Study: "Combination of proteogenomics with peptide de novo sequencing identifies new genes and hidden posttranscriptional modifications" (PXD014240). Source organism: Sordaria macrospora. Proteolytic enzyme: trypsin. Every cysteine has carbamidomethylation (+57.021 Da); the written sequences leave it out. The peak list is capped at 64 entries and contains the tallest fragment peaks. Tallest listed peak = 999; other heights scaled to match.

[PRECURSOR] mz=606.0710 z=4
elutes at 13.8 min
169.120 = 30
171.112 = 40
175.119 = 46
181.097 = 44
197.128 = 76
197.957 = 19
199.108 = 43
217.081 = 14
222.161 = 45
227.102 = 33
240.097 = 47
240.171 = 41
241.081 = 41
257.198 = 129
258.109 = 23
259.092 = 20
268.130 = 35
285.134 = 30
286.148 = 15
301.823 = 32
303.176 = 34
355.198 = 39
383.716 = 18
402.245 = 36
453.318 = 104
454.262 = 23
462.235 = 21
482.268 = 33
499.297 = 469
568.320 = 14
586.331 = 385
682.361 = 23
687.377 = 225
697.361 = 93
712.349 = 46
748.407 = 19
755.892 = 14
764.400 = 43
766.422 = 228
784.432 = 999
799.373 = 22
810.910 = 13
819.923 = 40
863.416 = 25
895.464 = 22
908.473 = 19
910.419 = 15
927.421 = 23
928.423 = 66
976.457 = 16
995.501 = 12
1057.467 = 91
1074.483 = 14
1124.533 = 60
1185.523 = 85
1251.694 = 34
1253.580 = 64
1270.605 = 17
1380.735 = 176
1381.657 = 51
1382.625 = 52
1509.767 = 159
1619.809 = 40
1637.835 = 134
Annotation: 175.119 = y1 +R, 303.176 = y2 +Q, 402.245 = y3 +V, 499.297 = y4 +P, 586.331 = y5 +S, 687.377 = y6 +T, 784.432 = y7 +P, 257.198 = b2 +KK, 453.318 = b4 +PV, 1251.694 = b11, 1380.735 = b12 +E, 1509.767 = b13 +E, 1637.835 = b14 +Q, 286.148 = y2-NH3, 482.268 = y4-NH3, 568.320 = y5-H2O, 766.422 = y7-H2O, 383.716 = y7-H2O 2+, 895.464 = y8-NH3, 799.373 = y14-NH3 2+, 863.416 = y15-NH3 2+, 976.457 = y17-NH3 2+, 240.171 = b2-NH3, 682.361 = b12-NH3 2+, 810.910 = b14-NH3 2+, 171.112 = int. PT-CO, 181.097 = int. PT-H2O, 197.128 = int. PV, 199.108 = int. PT, 217.081 = int. ES, 227.102 = int. PE, 240.097 = int. EQ-H2O, 241.081 = int. EE-H2O, 258.109 = int. EQ, 259.092 = int. EE, 355.198 = int. PEK, 454.262 = int. VPEK, 712.349 = int. PEKVEE
Peptide candidates:
* KKPVPEKVEESEEQPTSPVQR [confident]
Mods: none | Elemental formula: C104H173N29O37 | Calculated monoisotopic mass: 2420.2547 Da | Precursor error: +0.1 ppm | Matched intensity: 79% | Bonds covered: 12 of 20 | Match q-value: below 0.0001 | From protein: SH3 domain-containing protein (SMACR_07376, A0A8S8ZRZ9) | Position in protein: 482-502 | Organism: Sordaria macrospora | Order not fixed by the main ion series: P3-V4, P5-S11